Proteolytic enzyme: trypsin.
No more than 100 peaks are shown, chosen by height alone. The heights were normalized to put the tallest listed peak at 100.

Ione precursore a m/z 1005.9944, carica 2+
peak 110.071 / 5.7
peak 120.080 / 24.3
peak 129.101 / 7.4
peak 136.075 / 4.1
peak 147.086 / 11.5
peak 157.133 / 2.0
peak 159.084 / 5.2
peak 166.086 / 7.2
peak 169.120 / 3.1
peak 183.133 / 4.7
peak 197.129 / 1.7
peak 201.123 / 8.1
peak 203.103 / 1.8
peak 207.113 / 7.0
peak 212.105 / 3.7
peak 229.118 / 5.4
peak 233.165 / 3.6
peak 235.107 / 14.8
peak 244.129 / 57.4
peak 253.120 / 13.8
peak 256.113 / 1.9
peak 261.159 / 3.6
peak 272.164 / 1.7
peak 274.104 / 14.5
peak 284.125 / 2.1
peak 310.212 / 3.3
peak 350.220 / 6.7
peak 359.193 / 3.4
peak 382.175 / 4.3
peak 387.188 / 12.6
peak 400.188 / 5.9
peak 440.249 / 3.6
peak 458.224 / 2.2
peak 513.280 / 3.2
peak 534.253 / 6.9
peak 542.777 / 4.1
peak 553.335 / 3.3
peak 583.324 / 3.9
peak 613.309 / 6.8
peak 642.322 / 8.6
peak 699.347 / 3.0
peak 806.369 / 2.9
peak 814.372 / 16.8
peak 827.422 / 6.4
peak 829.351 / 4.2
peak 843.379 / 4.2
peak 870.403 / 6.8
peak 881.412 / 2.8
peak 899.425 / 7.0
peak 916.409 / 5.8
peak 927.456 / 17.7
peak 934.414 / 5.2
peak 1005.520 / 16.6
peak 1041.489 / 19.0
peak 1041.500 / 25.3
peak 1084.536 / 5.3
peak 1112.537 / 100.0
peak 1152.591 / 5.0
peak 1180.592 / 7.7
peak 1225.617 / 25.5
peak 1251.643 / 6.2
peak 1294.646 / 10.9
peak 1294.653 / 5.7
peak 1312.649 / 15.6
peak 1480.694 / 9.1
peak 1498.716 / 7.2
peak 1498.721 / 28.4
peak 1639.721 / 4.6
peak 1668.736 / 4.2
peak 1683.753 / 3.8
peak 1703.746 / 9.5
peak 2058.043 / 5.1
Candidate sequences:
1) LVHYEGDLNALSADIFSF - near certain
Calculated monoisotopic mass: 2009.9735 Da | Precursor mass error: +0.4 ppm | Precursor neutral mass: 2009.974 Da | Cleavage: one end was not made by the enzyme | Residues whose order the peaks leave open: L1-H3, A13-D14
Peak identities:
- H immonium, 110.071
- F immonium, 120.080
- Y immonium, 136.075
- y1, 166.086
- LS internal, 201.123
- DL internal, 229.118
- IF-CO internal, 233.165
- y2-H2O, 235.107
- y2, 253.120
- IF internal, 261.159
- SAD internal, 274.104
- b3, 350.220
- y3-H2O, 382.175
- LSAD internal, 387.188
- y3, 400.188
- b4, 513.280
- b11++, 613.309
- b5, 642.322
- b6, 699.347
- b7, 814.372
- b8, 927.456
- b9, 1041.500
- y10, 1084.536
- b10, 1112.537
- y11-NH3, 1180.592
- b11, 1225.617
- b12-H2O, 1294.646
- b12, 1312.649
- b14-H2O, 1480.694
- b14, 1498.716